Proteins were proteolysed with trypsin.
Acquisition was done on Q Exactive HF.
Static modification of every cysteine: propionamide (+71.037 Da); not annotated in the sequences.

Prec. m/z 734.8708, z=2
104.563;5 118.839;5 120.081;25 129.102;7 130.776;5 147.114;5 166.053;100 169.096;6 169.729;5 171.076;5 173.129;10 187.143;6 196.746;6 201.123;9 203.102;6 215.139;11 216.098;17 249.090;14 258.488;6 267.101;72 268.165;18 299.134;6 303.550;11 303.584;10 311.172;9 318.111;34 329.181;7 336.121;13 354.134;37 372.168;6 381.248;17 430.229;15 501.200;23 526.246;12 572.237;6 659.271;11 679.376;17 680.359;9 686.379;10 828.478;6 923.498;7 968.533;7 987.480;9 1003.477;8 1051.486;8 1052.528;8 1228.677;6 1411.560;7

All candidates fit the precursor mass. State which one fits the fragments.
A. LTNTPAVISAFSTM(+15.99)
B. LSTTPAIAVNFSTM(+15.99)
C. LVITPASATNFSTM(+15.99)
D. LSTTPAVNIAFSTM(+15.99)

A = LTNTPAVISAFSTM(+15.99).

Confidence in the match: almost certain, 99%
Fragment assignments: F immonium = 120.08, y1 = 166.05, int. PA = 169.10, int. IS-CO = 173.13, a2 = 187.14, int. IS = 201.12, y2-CH4SO = 203.10, b2 = 215.14, int. TN = 216.10, y2-H2O = 249.09, y2 = 267.10, int. PAV = 268.17, b3-H2O = 311.17, b3 = 329.18, y3-H2O = 336.12, y3 = 354.13, int. PAVI = 381.25, b4 = 430.23, y4 = 501.20, y5 = 572.24, y6 = 659.27, b7-H2O = 679.38, b7-NH3 = 680.36, b10 = 968.53